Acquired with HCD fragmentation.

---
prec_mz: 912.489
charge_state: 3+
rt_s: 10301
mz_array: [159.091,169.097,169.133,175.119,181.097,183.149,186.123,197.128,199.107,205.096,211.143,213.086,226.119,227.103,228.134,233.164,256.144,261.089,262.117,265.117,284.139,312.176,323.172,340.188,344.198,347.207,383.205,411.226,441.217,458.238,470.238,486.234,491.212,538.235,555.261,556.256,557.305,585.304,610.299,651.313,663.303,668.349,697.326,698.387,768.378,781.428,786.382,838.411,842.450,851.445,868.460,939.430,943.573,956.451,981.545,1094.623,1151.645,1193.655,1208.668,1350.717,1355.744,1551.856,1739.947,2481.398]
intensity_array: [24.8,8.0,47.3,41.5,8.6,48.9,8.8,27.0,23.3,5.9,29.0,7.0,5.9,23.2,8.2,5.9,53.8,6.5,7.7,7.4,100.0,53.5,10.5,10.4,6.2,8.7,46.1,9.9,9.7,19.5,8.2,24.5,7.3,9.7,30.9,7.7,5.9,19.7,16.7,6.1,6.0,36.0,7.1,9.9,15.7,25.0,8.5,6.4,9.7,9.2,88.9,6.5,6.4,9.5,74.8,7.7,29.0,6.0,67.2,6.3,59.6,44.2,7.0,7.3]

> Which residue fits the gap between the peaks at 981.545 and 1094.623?
The gap comes to 113.078. The residue that fits is leucine or isoleucine (L/I), residue mass 113.084.

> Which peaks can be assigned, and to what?
284.139: int PW
868.460: y7
981.545: y8
1208.668: y11
1355.744: y12
256.144: int PW-28
312.176: y2
183.149: a2
169.133: int PV-28
383.205: int PWV
1551.856: y14
175.119: y1
668.349: y5
555.261: y4
1151.645: y10
211.143: b2
197.128: int PV
781.428: y6
159.091: imm W
199.107: int TP
458.238: int PVFGG
441.217: y3
538.235: y4-17
181.097: int TP-18
228.134: int IN
470.238: int PWVS
262.117: int FGG
1094.623: y9
1739.947: y16
344.198: int PVF
651.313: y5-17
205.096: int FG

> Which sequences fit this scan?
PIPWVSGTSASTPVFGGILSLINEHR
Match probability: 98%
Alternatives: none in contention

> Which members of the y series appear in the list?
y1, y2, y3, y4, y5, y6, y7, y8, y9, y10, y11, y12, y14 and y16.